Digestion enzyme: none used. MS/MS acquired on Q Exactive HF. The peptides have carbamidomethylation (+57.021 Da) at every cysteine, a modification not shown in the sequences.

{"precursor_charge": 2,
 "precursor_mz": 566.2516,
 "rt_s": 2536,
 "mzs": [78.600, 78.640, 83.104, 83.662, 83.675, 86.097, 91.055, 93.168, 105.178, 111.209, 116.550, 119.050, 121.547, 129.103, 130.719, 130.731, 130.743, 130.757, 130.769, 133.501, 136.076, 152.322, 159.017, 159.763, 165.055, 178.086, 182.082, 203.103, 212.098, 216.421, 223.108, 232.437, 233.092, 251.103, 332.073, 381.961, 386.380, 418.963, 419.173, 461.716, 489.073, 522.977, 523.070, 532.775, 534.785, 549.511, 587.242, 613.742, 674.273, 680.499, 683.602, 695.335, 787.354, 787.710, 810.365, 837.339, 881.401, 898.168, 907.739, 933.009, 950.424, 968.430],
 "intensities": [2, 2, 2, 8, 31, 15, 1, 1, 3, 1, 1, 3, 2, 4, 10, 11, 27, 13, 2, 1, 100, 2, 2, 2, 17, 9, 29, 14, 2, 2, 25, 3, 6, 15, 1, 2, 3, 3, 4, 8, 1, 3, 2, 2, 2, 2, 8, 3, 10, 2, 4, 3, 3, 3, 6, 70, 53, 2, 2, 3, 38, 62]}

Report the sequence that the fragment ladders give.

The precursor ion (m/z 566.2516, charge 2+) has a neutral mass of 1130.489 Da.

From the C-terminus, the y series, with water plus one proton (19.018) as its origin:
y1 182.082: +163.064 = Y
y(n) 695.335: +513.253 = an unread stretch
y(n) 810.365: +115.030 = D
y(n) 881.401: +71.036 = A
y(n) 968.430: +87.029 = S
Whole peptide (MH+) minus the last y ion: 163.07 = Y

b-ion series, N-terminus onward, starting at 1.007 (a proton):
b2 251.103: +250.096 = a gap (could be S + Y, in either order)
b(n) 837.339: +586.236 = an unread stretch
b(n) 950.424: +113.085 = L/I
Gap between the last b ion and the whole peptide (MH+, less water): 163.06 = Y

b 837.339 plus y 695.335 differs from the neutral mass plus two protons by 400.17 = an unread stretch

The steps fix YSAD<400.17>LY, where a mass stands for residues that they leave open. L stands for leucine or isoleucine, which have the same mass.

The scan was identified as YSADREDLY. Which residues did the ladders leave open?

- RED: calculated 400.171, observed 400.17
Peptide mass: 1130.488 Da (calculated).

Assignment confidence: near certain, 99%
What each peak is: imm Y 136.076, b7+ 837.339, y8+ 968.430, y7+ 881.401, b8+ 950.424, y1+ 182.082, a2+ 223.108, b2+ 251.103, imm L/I 86.097, b2-H2O+ 233.092, y6+ 810.365, b7++ 419.173, y5+ 695.335